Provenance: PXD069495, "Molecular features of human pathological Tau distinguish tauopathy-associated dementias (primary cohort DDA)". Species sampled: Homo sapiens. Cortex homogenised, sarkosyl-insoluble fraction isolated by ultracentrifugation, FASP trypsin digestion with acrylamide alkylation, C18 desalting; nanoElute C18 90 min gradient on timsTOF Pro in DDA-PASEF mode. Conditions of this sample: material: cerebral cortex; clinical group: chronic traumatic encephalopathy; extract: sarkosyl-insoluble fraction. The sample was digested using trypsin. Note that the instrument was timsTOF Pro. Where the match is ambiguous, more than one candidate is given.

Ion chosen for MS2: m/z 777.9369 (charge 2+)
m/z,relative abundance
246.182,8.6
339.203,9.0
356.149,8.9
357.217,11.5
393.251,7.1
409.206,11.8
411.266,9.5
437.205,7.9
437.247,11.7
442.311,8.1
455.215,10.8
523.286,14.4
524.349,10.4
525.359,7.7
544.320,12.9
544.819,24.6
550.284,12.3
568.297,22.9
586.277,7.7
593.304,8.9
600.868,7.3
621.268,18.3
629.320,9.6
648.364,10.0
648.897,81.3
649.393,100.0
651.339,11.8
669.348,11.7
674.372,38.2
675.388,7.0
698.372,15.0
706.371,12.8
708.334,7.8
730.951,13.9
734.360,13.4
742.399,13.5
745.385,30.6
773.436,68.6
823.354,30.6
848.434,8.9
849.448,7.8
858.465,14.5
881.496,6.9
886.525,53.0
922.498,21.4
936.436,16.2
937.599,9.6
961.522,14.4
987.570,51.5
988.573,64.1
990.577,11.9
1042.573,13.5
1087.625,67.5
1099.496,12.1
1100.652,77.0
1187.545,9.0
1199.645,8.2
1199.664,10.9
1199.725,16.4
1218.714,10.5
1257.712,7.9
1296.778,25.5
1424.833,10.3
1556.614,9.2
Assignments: 246.18 y2, 356.15 b3, 437.21 b4-H2O, 455.22 b4, 550.28 b5-H2O, 568.30 b5, 648.90 y12 2+, 651.34 b6-H2O, 669.35 b6, 674.37 y6, 773.44 y7, 881.50 b8, 886.53 y8, 987.57 y9, 988.57 y9 M+1, 1100.65 y10, 1199.73 y11, 1296.78 y12
Candidates, best first:
1. EEPVLTLVDEAIVK - very high
PTMs: none
Monoisotopic mass: 1553.8552 Da
Protein: Protein kinase C epsilon type (PRKCE, Q02156)
Residues: 705-718
Precursor neutral mass: 1553.859 Da
Order not fixed by the main ion series: D9-I12, V13-K14